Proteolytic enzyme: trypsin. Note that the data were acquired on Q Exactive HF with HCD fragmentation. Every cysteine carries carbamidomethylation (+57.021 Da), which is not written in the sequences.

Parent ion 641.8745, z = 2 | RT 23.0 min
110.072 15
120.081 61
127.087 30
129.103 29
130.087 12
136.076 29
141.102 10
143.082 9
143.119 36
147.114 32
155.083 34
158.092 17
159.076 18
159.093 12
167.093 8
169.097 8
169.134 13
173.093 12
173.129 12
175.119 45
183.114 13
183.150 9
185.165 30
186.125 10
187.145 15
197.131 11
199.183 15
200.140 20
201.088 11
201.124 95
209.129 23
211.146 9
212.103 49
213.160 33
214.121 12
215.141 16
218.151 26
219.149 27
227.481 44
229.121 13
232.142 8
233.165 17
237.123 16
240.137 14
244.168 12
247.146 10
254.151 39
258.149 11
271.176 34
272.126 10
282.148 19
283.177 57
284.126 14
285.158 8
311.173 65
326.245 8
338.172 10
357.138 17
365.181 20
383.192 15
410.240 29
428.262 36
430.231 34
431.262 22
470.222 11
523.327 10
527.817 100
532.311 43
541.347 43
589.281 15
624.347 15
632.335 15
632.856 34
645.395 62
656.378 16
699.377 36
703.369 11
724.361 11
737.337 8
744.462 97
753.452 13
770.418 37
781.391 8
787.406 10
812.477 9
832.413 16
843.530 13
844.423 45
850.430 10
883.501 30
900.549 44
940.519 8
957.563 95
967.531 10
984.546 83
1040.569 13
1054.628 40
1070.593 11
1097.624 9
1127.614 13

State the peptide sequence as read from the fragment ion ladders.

For the precursor at m/z 641.8745 in charge state 2+, the neutral mass is 1281.734 Da.

y ions read from the C-terminal end; the starting point is water plus a proton (19.018):
y1 147.114: +128.096 = K
y2 218.151: +71.037 = A
y 431.262: +213.111 = a mass that would fit G + R, or N + V
y 532.311: +101.049 = T
y 645.395: +113.084 = L/I
y 744.462: +99.067 = V
y 843.530: +99.068 = V
y 900.549: +57.019 = G
y 957.563: +57.014 = G
y 1054.628: +97.065 = P
The whole peptide (MH+) lies 228.11 above the last y ion, matching a mass that would fit D + L/I, or E + V

b series | from N-terminus | start H+ (1.007):
b2 229.121: +228.114 = a mass that would fit D + L/I, or E + V
b4 383.192: +154.071 = a mass that would fit G + P

Partial sequence: {228.114}PGGVVLT{213.111}AK. Any L could be I.

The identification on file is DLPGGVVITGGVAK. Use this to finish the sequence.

DL weighs 228.111, for the gap of 228.114.
GGV weighs 213.111, for the gap of 213.111.
Its calculated mass is 1281.729 Da, and the precursor gives 1281.734.

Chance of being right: 0.99
Marked peaks:
147.114 y1
218.151 y2
431.262 y5
532.311 y6
645.395 y7
744.462 y8
843.530 y9
900.549 y10
957.563 y11
1054.628 y12
527.817 y12^2+
229.121 b2
383.192 b4
129.103 y1-H2O
130.087 y1-NH3
200.140 y2-H2O
365.181 b4-H2O
201.124 a2
212.103 internal PGG
214.121 internal GGV
285.158 internal GGVA
311.173 internal PGGV
410.240 internal PGGVV
523.327 internal PGGVVI